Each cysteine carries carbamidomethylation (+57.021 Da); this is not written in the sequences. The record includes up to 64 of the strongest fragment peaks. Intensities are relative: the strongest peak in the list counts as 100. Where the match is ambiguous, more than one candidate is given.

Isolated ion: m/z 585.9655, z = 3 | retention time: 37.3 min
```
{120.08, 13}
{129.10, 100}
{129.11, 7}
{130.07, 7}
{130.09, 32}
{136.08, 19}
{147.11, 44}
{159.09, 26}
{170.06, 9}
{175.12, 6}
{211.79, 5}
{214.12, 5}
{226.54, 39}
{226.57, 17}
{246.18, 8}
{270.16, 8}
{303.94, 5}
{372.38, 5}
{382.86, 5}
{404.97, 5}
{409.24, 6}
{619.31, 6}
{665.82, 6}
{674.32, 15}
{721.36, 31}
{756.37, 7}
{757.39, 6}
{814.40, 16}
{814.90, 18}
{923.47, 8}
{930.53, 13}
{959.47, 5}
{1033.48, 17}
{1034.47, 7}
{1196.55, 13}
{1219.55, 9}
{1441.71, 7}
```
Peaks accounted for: 147.11 -> y1, 246.18 -> y2, 409.24 -> y3, 923.47 -> y7, 619.31 -> y10 2+, 1441.71 -> y12, 721.36 -> y12 2+, 814.40 -> y13 2+, 674.32 -> b11 2+, 129.10 -> y1-H2O, 130.09 -> y1-NH3, 665.82 -> b11-NH3 2+, 214.12 -> int(NV), 120.08 -> F immonium, 129.11 -> R immonium, 136.08 -> Y immonium, 159.09 -> W immonium, 814.90 -> y13 2+ isotope
Leading candidate: KWGFTNVNREDYVK (high)
Elemental formula: C80H118N22O23; Theoretical neutral mass: 1754.8740 Da; Mass error: +0.4 ppm; Matched intensity: 66%; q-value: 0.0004; Measured neutral mass: 1754.875 Da

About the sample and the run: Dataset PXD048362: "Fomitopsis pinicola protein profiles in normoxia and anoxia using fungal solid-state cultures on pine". The sample derives from Fomitopsis pinicola. Digested with trypsin. The mass spectrometer was Orbitrap Exploris 480.